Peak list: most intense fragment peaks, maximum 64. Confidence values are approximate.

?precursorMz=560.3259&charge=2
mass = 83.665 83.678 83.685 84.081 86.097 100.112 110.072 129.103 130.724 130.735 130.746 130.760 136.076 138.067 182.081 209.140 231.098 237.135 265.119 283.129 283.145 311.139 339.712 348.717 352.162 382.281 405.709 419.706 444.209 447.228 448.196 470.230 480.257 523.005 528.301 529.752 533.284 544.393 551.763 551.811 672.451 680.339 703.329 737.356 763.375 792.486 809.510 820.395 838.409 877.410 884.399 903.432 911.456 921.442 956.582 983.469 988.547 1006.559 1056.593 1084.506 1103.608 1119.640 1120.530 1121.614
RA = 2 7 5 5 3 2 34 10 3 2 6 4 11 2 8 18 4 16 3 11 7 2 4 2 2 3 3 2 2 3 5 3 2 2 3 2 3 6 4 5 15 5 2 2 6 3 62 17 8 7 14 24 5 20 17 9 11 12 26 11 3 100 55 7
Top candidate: YFHQKRKL [confident]
PTMs: none
Backbone bonds with an ion: 5 of 7
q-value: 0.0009
Protein match: Choline kinase alpha (CHKA, P35790)
Taxon: Homo sapiens
Neutral mass: 1118.637 Da
Stretches of unproven order: K5-K7
Fragment assignments:
ion	m/z
y4	544.393
y5	672.451
y6	809.510
y7	956.582
b2	311.139
b3	448.196
b7	988.547
y6-NH3	792.486
a2	283.145
precursor-NH3²⁺	551.811
precursor	1119.640
imm K-NH3	84.081
imm L/I	86.097
imm H	110.072
imm Y	136.076
Probable co-eluting peptide: HVDKAEGTTY (2+), giving y1 182.081, b2 237.135, y2 283.129, b3 352.162, b4 480.257, b6 680.339, b7 737.356, b8 838.409, y8 884.399, y9 983.469

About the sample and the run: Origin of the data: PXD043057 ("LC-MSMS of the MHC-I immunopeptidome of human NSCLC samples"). Biological source: Homo sapiens. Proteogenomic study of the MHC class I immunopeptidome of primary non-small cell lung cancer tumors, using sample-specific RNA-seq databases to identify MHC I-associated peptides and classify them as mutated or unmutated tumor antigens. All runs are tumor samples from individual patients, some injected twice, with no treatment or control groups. The spectra come from peptides that were not subjected to protease digestion. Mass spectrometer used: orbitrap.